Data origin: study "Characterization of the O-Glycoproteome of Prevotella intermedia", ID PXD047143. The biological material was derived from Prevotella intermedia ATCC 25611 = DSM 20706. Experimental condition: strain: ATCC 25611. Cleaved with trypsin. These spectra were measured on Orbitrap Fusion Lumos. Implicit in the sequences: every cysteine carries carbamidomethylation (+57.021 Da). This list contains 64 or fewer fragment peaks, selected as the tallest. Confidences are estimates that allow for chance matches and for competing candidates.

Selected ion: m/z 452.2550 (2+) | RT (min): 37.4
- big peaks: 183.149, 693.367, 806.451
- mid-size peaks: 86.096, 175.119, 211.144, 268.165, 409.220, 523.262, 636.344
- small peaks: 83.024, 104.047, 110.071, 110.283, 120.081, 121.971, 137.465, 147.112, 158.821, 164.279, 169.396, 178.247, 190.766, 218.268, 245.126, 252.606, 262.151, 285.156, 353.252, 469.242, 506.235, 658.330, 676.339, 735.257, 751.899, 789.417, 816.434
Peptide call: PLGLNFSR
Chance of being right: 99%
Monoisotopic mass: 902.4974 Da
Bond coverage: 7 of 7
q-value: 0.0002
Neutral mass: 902.495 Da
Residues whose order the peaks leave open: none
Peak labels: 86.096 -> immonium L/I | 120.081 -> immonium F | 175.119 -> y1 | 183.149 -> a2 | 211.144 -> b2 | 245.126 -> y2-17 | 262.151 -> y2 | 268.165 -> b3 | 285.156 -> internal GLN | 409.220 -> y3 | 506.235 -> y4-17 | 523.262 -> y4 | 636.344 -> y5 | 676.339 -> y6-17 | 693.367 -> y6 | 789.417 -> y7-17 | 806.451 -> y7